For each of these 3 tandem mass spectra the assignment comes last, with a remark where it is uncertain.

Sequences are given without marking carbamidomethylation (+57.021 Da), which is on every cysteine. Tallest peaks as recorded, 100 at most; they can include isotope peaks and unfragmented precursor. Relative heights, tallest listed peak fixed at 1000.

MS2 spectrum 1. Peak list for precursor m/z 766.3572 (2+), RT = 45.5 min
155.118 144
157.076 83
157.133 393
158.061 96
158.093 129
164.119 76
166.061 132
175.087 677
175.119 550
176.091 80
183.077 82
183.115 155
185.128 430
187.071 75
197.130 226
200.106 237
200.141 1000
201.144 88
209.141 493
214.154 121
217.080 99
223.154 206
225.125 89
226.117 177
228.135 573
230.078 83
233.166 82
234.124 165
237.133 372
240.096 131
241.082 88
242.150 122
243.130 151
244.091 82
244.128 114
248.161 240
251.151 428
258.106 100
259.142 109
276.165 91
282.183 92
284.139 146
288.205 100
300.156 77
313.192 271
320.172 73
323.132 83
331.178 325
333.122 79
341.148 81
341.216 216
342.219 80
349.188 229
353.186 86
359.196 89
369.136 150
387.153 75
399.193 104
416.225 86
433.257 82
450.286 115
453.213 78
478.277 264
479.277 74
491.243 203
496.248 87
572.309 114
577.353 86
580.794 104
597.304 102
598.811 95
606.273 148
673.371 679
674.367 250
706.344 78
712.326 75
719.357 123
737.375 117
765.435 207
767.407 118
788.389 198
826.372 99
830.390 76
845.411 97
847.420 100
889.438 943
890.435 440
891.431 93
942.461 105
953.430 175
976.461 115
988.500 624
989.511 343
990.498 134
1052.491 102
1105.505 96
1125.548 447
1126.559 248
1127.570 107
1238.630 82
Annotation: no assignments
Best candidate: no peptide assigned
Neutral mass: 1530.700 Da

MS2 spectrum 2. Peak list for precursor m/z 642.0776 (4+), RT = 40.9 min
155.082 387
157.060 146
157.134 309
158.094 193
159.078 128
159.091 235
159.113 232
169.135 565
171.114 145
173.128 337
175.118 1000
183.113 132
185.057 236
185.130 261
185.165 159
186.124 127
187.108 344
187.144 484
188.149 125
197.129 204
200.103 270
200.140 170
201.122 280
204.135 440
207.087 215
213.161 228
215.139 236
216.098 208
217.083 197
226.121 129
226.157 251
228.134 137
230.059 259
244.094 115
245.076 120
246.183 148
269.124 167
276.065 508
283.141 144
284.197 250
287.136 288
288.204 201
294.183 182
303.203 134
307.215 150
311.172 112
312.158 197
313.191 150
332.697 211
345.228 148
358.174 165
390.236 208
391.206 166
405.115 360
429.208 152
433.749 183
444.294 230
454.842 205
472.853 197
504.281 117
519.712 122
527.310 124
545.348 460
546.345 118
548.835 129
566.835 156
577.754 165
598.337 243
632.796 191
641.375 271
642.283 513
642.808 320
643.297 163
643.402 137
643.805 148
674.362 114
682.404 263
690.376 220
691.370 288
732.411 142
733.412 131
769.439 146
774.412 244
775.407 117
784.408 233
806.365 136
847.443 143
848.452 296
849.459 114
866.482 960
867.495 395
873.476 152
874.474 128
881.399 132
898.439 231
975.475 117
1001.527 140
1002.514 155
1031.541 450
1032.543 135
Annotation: no assignments
Best candidate: unknown
Neutral mass: 2564.281 Da

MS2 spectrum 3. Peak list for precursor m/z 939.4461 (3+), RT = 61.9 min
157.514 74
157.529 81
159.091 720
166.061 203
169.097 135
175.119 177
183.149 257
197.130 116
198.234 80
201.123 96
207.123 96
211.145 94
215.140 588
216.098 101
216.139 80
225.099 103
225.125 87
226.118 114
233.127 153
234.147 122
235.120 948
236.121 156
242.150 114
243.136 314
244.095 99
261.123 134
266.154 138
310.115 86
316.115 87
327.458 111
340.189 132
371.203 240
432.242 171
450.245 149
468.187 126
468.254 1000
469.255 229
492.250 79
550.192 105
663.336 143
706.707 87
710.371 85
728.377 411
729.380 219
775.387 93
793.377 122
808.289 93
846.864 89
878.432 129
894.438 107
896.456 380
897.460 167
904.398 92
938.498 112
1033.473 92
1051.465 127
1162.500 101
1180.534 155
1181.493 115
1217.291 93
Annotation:
y2 +SK 234.147
y3 +H 371.203
y4 +P 468.254
y6 +PY 728.377
y8 +PA 896.456
b2 +EI 243.136
b7 793.377
b9 +EE 1051.465
b10 +E 1180.534
y4-18 450.245
y4-17(2+) 226.118
y6-18 710.371
y8-18 878.432
b2-18 225.125
b7-18 775.387
b8-18 904.398
b9-18 1033.473
b10-18 1162.500
a2 215.140
internal-PA 169.097
internal-PL-28 183.149
internal-PH-28 207.123
internal-PL 211.145
internal-NT 216.098
internal-HS 225.099
internal-PY-28 233.127
internal-PH 235.120
internal-IQ 242.150
internal-PY 261.123
internal-N(deam)GH 310.115
imm. W 159.091
internal-PH isotope 236.121
y4 isotope 469.255
y6 isotope 729.380
y8 isotope 897.460
Best candidate: EIIQN(deam)GHEEEPLENTWPAPYPHSK
Chance of being right: 85%
Could also be: none of these, probability 15%
Formula: C126H182N32O42
Mass error: +2.7 ppm
Cleavages seen: 9 of 23
Neutral mass: 2815.316 Da
Residues the ladder does not order: E1-I2, I3-H7, P11-W16, P17-A18, P19-Y20, S23-K24

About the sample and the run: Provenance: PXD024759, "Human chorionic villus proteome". The sample material stems from Homo sapiens. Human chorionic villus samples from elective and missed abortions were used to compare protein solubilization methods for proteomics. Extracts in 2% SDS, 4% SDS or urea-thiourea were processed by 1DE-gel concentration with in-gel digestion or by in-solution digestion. Cleaved with trypsin. Acquisition was done on Q Exactive.